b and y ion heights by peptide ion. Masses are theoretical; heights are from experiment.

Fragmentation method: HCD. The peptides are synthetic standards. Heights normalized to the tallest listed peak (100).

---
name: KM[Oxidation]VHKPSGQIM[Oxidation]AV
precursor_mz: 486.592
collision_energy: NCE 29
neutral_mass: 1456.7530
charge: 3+
mass: [118.086,189.123,256.636,276.138,320.684,336.159,375.206,412.726,441.237,505.266,512.265,561.808,634.323,635.326,640.360,665.336,670.844,818.408,1009.525,1122.609]
rel: [40,57,1,3,12,9,11,1,1,40,11,100,1,90,8,1,73,1,1,1]
annotation: ["y1","y2","b4(2+)","b2","b5(2+)","y3","b3","b7(2+)","b8(2+)","b9(2+)","b4","b10(2+)","y6","b11(2+)","b5","y12(2+)","b12(2+)","y8","b9","b10"]

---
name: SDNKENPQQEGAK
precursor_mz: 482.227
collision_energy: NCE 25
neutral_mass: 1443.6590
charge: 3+
mass: [147.113,203.066,218.150,275.171,317.109,344.648,379.196,393.175,404.214,436.217,445.204,457.204,532.273,564.786,574.247,621.807,660.331,679.321,688.290,757.384,871.427,1000.469]
rel: [5,15,1,5,1,6,100,9,10,1,3,9,33,8,7,41,9,16,40,17,1,1]
annotation: ["y1","b2","y2","y3","b3","b6(2+)","y7(2+)","b7(2+)","y4","y8(2+)","b4","b8(2+)","y5","y10(2+)","b5","y11(2+)","y6","y12(2+)","b6","y7","y8","y9"]

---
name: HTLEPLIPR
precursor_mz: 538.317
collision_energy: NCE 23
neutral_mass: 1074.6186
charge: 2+
mass: [175.119,239.114,272.172,352.198,481.241,595.393,724.435,804.461,837.519,938.567]
rel: [6,79,10,7,32,46,24,10,100,66]
annotation: ["y1","b2","y2","b3","b4","y5","y6","b7","y7","y8"]

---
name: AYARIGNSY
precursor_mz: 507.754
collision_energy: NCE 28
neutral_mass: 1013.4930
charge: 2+
mass: [182.081,235.108,269.113,306.145,373.701,383.156,417.217,462.246,472.235,553.262,575.330,632.352,709.363,746.394,780.400,833.426,943.463]
rel: [55,22,27,3,3,3,5,16,5,3,8,10,13,42,100,37,12]
annotation: ["y1","b2","y2","b3","b7(2+)","y3","b8(2+)","b4","y8(2+)","y5","b5","b6","y6","b7","y7","b8","y8"]

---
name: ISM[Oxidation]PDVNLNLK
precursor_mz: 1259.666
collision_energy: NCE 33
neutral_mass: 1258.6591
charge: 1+
mass: [147.113,260.197,348.159,374.240,487.324,560.238,601.367,659.307,700.435,773.350,886.434,912.515,1000.477,1059.550,1113.561]
rel: [6,8,12,33,48,10,97,15,55,22,17,100,12,6,6]
annotation: ["y1","y2","b3","y3","y4","b5","y5","b6","y6","b7","b8","y8","b9","y9","b10"]

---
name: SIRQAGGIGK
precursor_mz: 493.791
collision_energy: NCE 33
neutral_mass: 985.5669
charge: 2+
mass: [147.113,201.123,204.134,393.733,485.283,613.342,670.363,783.447,840.469]
rel: [100,16,48,11,15,19,81,31,36]
annotation: ["y1","b2","y2","y8(2+)","b4","b6","b7","b8","b9"]

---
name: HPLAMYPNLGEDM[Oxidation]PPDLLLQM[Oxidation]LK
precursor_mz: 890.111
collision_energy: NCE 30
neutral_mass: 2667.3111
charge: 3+
mass: [147.113,235.119,407.232,519.266,535.291,543.815,547.776,550.281,592.341,648.375,713.344,761.459,874.543,924.440,989.570,1037.524,1086.623,1094.545,1183.676,1223.588,1338.615,1485.650]
rel: [7,35,14,11,14,6,4,19,100,19,58,15,12,45,12,18,30,5,58,5,5,12]
annotation: ["y1","b2","y3","b9(2+)","y4","y9(2+)","b10(2+)","b5","y10(2+)","y5","b6","y6","y7","b8","y8","b9","y9","b10","y10","b11","b12","b13"]

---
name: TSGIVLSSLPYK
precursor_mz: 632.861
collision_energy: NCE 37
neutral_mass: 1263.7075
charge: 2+
mass: [147.113,189.087,246.108,310.176,359.193,407.229,458.261,520.313,571.345,607.345,694.377,745.409,807.461,906.529,1019.614,1076.635,1163.667]
rel: [11,13,31,15,11,100,3,7,1,5,17,1,18,16,1,3,1]
annotation: ["y1","b2","b3","y2","b4","y3","b5","y4","b6","y5","y6","b8","y7","y8","y9","y10","y11"]

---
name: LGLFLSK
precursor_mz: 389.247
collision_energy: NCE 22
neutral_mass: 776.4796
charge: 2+
mass: [147.113,171.113,234.145,304.194,347.229,494.297,607.381,664.403]
rel: [8,22,8,10,9,29,41,100]
annotation: ["y1","b2","y2","y5(2+)","y3","y4","y5","y6"]

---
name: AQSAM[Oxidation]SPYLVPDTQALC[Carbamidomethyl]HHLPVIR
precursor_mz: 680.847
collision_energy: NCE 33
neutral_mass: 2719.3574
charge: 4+
mass: [175.119,200.103,242.666,287.135,288.203,299.208,358.172,367.737,387.271,436.267,482.266,484.324,505.208,516.282,552.959,572.824,585.982,592.240,597.408,608.343,672.372,689.292,722.896,734.467,780.409,828.936,852.356,871.526,878.470,935.012,965.440,1016.543,1031.557,1062.485,1064.508,1065.070,1108.586,1144.641,1215.678,1343.736,1444.784,1656.864]
rel: [15,15,1,4,3,1,1,3,1,3,1,53,4,4,45,5,2,7,16,10,4,4,21,14,14,100,20,7,7,2,12,1,7,1,1,2,1,4,4,1,1,1]
annotation: ["y1","b2","y4(2+)","b3","y2","y5(2+)","b4","y6(2+)","y3","y7(2+)","y12(3+)","y4","b5","y8(2+)","y14(3+)","y9(2+)","y15(3+)","b6","y5","y10(2+)","y11(2+)","b7","y12(2+)","y6","y13(2+)","y14(2+)","b8","y7","y15(2+)","y16(2+)","b9","y17(2+)","y8","b19(2+)","b10","y18(2+)","y19(2+)","y9","y10","y11","y12","y14"]

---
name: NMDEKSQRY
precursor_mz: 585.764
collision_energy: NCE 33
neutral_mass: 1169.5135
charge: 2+
mass: [182.081,246.091,338.182,341.188,361.118,405.709,463.222,466.241,490.160,495.227,528.743,553.273,681.368,810.410,925.437,1056.478]
rel: [2,27,8,6,15,12,31,13,4,8,37,71,44,48,100,6]
annotation: ["y1","b2","y2","y5(2+)","b3","y6(2+)","y7(2+)","y3","b4","b8(2+)","y8(2+)","y4","y5","y6","y7","y8"]

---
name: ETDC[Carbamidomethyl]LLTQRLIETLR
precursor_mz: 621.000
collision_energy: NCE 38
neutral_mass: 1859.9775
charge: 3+
mass: [175.119,231.098,288.203,389.251,450.785,514.814,518.293,565.338,621.880,631.377,678.422,744.461,758.437,815.951,866.475]
rel: [37,5,4,16,8,13,14,73,100,12,51,14,44,38,8]
annotation: ["y1","b2","y2","y3","y7(2+)","y8(2+)","y4","y9(2+)","y10(2+)","y5","y11(2+)","y6","y12(2+)","y13(2+)","y14(2+)"]

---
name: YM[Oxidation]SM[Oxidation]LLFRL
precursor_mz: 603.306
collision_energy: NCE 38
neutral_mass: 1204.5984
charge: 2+
mass: [132.102,288.203,311.106,398.138,435.271,448.257,545.173,548.355,658.258,661.440,808.475,895.507,1042.542]
rel: [3,32,36,13,83,2,4,100,1,84,20,72,7]
annotation: ["y1","y2","b2","b3","y3","y7(2+)","b4","y4","b5","y5","y6","y7","y8"]

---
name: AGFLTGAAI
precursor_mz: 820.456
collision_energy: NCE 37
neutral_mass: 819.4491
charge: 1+
mass: [129.066,132.102,203.139,274.176,276.134,389.218,490.266,547.287,618.325,689.362]
rel: [10,9,24,1,100,5,8,6,4,1]
annotation: ["b2","y1","y2","y3","b3","b4","b5","b6","b7","b8"]